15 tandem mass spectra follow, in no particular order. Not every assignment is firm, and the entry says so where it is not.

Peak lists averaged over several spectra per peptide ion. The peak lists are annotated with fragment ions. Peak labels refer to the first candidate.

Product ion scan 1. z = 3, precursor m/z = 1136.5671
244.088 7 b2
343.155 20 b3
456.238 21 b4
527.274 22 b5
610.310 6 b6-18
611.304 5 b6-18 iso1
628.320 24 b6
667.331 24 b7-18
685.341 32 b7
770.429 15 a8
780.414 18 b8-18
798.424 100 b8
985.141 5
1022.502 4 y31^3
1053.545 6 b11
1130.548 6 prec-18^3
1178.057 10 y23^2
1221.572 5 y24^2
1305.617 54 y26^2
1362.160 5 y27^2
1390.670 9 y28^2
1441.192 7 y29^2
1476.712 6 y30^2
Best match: DQVIATGLPASPGAAVGQVVFTAEDAEAWHSQGK
Match probability: 90%
Bond coverage: 9 of 33

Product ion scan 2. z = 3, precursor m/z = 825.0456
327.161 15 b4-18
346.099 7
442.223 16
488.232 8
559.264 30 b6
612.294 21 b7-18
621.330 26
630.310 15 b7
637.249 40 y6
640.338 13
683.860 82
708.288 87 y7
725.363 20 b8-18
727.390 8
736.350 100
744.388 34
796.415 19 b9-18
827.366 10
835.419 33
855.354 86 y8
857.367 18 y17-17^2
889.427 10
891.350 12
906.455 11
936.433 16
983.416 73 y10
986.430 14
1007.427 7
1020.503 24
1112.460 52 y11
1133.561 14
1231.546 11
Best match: ATATVDALAAM[+15.9949]DTLEGAFAEC[+57.0215]SGGK
Match probability: 90%
Bond coverage: 7 of 24

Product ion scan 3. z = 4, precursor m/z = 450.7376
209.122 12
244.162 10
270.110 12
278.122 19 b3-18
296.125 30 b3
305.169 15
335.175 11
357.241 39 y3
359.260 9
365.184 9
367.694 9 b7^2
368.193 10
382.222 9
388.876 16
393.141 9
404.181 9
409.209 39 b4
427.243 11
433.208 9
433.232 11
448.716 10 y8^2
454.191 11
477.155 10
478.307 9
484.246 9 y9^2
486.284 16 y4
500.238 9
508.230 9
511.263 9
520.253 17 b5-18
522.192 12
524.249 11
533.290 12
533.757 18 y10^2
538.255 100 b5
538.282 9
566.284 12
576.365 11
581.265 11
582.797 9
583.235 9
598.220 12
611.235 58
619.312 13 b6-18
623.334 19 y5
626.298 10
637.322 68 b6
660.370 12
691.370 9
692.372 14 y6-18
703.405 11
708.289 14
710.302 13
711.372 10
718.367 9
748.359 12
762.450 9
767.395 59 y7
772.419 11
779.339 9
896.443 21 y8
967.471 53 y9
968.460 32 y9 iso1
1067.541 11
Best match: ASHLEVPVAEGSHEPLK
Match probability: 99%
Bond coverage: 11 of 16

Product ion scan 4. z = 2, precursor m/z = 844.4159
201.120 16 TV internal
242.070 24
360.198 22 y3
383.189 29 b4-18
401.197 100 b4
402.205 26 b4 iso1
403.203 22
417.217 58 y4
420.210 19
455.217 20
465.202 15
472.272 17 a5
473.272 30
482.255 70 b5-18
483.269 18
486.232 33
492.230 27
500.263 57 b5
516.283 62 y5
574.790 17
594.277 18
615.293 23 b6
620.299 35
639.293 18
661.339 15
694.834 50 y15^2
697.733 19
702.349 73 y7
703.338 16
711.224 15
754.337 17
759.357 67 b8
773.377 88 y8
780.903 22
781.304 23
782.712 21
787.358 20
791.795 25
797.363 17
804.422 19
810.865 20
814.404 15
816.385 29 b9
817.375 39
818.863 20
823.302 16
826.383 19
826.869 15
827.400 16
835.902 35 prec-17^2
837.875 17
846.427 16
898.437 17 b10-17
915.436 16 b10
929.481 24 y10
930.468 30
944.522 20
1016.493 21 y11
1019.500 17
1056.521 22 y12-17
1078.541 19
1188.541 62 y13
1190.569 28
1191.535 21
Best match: AVETVN[+0.9840]GSGVAGEVGQGR
Match probability: 99%
Bond coverage: 12 of 17

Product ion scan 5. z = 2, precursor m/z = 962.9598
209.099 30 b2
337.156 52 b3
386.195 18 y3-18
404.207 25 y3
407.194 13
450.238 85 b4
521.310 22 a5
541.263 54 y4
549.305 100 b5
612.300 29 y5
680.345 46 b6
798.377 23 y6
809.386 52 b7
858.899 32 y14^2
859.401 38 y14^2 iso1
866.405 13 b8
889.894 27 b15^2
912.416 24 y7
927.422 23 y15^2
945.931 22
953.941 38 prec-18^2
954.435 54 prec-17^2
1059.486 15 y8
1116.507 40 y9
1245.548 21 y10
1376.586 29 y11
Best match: AHQLVMEGFNWAHEQK
Match probability: 99%
Bond coverage: 14 of 15

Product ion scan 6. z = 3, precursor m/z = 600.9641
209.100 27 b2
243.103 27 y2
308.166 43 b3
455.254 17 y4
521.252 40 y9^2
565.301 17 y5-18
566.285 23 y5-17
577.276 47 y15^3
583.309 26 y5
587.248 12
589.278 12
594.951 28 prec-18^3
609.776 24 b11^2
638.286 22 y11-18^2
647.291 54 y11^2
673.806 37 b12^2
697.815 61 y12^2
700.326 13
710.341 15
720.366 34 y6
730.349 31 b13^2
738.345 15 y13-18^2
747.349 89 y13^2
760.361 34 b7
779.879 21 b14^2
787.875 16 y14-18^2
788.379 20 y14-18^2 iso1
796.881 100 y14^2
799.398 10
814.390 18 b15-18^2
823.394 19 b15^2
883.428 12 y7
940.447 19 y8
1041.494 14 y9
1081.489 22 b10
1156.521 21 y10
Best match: AHVVTHDTGYHQLVSH
Match probability: 99%
Bond coverage: 15 of 15

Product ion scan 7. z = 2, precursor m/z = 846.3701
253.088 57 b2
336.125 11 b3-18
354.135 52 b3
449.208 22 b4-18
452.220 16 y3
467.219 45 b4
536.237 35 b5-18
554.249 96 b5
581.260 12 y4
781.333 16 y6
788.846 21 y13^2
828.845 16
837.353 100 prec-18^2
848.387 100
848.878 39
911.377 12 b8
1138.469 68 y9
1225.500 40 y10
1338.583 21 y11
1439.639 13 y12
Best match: DHTLSPEMAEEYNR
Match probability: 99%
Bond coverage: 8 of 13

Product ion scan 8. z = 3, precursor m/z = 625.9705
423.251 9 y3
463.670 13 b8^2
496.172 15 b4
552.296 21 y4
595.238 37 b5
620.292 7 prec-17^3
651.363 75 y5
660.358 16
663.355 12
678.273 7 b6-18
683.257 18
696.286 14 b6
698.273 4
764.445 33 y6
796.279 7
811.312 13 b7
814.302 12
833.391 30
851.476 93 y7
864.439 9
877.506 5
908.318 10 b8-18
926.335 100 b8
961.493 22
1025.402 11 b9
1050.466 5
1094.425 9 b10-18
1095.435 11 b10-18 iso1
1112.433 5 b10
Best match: DNHEVTDDVSIVEYLK
Match probability: 99%
Bond coverage: 10 of 15

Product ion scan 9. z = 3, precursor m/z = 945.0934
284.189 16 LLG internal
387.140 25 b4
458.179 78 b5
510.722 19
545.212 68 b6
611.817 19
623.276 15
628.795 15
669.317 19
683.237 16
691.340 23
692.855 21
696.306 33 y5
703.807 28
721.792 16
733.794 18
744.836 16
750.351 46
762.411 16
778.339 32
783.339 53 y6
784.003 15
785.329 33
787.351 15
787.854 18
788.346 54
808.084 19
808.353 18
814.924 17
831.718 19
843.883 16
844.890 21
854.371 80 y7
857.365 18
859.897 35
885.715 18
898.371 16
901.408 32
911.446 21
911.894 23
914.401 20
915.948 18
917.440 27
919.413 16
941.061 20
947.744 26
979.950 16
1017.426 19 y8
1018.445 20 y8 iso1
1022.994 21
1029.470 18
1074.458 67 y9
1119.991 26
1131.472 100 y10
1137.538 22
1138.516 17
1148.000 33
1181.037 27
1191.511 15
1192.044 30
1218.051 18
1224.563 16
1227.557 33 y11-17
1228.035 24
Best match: DAAEASPGTALDM[+15.9949]TELLGGYASDFVC[+57.0215]R
Match probability: 90%
Bond coverage: 9 of 26

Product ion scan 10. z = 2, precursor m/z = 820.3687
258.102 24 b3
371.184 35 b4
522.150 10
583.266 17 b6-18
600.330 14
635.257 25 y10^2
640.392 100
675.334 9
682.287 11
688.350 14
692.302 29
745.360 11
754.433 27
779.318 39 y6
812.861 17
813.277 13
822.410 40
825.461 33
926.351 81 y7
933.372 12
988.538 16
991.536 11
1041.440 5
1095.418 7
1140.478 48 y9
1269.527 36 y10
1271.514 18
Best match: DAAIETLM[+15.9949]SEEC[+57.0215]VR
Match probability: 90%
Bond coverage: 5 of 13

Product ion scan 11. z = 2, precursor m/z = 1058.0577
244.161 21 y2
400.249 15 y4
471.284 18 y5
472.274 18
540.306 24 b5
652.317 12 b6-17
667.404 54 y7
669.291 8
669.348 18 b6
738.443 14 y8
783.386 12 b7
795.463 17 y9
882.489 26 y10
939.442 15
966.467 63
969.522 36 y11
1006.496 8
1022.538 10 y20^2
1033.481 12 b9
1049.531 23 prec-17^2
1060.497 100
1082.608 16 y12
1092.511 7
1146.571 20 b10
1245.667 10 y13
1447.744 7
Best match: ALQNLENSYLSSGAPVAGVPK
Match probability: 99%
Bond coverage: 14 of 20

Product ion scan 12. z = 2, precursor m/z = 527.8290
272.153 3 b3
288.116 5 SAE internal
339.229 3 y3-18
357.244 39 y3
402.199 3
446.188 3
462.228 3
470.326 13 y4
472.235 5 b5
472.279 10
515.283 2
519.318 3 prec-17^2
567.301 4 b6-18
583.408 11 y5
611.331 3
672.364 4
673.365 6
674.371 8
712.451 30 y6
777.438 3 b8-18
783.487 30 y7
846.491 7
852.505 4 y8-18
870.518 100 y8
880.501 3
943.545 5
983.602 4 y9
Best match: ALSAEILPIK
Match probability: 99%
Bond coverage: 7 of 9

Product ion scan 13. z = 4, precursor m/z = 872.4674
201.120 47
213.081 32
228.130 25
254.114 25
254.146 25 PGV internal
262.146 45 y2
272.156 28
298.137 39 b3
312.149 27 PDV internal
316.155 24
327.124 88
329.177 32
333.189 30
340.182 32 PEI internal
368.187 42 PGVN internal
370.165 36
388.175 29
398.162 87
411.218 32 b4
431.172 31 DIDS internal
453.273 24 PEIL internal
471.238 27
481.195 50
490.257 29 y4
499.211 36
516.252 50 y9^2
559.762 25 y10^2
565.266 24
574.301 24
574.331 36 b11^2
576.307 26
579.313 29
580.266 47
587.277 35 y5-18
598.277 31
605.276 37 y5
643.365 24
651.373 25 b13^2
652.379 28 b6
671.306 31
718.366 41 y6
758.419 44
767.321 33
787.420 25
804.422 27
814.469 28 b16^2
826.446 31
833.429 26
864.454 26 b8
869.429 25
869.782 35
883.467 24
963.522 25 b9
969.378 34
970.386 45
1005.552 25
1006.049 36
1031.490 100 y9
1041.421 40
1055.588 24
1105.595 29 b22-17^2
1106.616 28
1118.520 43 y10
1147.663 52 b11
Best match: APEILKPDVIAPGVNILAAWTGAASPTDLDIDSR
Match probability: 90%
Bond coverage: 14 of 33

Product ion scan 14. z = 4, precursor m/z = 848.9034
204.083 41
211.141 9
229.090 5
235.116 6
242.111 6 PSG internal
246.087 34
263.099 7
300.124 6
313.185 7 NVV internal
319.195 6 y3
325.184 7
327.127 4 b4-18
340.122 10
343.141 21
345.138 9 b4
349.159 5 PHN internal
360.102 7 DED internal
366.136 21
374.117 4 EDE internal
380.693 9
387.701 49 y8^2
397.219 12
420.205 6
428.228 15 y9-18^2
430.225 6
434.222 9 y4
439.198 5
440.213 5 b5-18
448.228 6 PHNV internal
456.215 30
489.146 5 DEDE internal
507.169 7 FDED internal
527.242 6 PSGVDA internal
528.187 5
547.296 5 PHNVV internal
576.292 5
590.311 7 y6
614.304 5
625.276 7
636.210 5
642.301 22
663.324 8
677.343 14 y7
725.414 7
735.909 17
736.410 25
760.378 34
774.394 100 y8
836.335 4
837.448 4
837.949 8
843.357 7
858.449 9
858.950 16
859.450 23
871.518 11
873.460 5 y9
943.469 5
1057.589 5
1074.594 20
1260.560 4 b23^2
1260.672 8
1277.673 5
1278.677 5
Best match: AGDTITFKNN[+0.9840]AGFPHNVVFDEDEVPSGVDATK
Match probability: 20%
Close rivals: AGDTITFKN[+0.9840]NAGFPHNVVFDEDEVPSGVDATK [20%]; AGDTITFKNNAGFPHN[+0.9840]VVFDEDEVPSGVDATK [20%]
The site of the modification is ambiguous.

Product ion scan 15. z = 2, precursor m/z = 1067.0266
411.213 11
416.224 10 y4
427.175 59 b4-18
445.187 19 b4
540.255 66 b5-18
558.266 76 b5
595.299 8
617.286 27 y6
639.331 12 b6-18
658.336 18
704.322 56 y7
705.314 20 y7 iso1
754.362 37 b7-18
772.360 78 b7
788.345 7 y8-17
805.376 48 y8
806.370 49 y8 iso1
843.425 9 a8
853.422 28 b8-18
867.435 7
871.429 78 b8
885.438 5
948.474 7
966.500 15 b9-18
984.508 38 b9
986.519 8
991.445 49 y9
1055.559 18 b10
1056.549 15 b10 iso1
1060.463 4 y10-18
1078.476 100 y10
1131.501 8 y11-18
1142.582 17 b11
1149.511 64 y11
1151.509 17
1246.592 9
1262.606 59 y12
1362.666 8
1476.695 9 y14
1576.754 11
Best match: DVETLVDVIASWTSSNSGPR
Match probability: 99%
Bond coverage: 12 of 19

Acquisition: Organism(s): Zea mays. Fragmentation = CID.